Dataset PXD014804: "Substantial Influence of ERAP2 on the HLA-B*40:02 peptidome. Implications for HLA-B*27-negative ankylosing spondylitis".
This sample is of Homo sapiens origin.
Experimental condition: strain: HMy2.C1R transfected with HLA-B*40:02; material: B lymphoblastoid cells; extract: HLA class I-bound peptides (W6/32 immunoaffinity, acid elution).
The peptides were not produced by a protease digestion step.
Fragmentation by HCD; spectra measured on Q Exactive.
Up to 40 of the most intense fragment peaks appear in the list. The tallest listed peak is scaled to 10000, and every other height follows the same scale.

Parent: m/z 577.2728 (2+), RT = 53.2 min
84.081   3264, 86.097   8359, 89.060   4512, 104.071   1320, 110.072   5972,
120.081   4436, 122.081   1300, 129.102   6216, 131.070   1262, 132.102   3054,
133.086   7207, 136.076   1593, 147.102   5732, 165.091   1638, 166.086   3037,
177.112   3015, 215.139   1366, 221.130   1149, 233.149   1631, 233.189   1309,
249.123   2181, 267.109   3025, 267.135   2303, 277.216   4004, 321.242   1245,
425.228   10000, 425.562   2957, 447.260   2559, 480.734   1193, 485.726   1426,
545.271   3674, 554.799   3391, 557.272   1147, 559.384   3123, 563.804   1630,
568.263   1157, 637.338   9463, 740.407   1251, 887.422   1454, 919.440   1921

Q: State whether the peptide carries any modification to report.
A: Yes, this peptide carries oxidation on M3.

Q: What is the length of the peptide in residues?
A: Residue count: 9.

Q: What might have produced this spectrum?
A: HEM(ox)PKTFTF (99%)

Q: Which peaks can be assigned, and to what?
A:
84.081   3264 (imm(K-NH3)), 86.097   8359 (?), 89.060   4512 (?), 104.071   1320 (?), 110.072   5972 (imm(H)),
120.081   4436 (imm(F)), 122.081   1300 (?), 129.102   6216 (?), 131.070   1262 (?), 132.102   3054 (?),
133.086   7207 (?), 136.076   1593 (?), 147.102   5732 (?), 165.091   1638 (?), 166.086   3037 (y1),
177.112   3015 (?), 215.139   1366 (?), 221.130   1149 (?), 233.149   1631 (?), 233.189   1309 (?),
249.123   2181 (y2-H2O), 267.109   3025 (b2), 267.135   2303 (y2), 277.216   4004 (?), 321.242   1245 (?),
425.228   10000 (?), 425.562   2957 (?), 447.260   2559 (?), 480.734   1193 (?), 485.726   1426 (b8-H2O++),
545.271   3674 (precursor-CH4SO++), 554.799   3391 (?), 557.272   1147 (?), 559.384   3123 (?), 563.804   1630 (?),
568.263   1157 (precursor-H2O++), 637.338   9463 (?), 740.407   1251 (y6), 887.422   1454 (b7), 919.440   1921 (?)

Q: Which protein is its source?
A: Kinesin-like protein KIF3B (KIF3B, O15066), residues 51 to 59.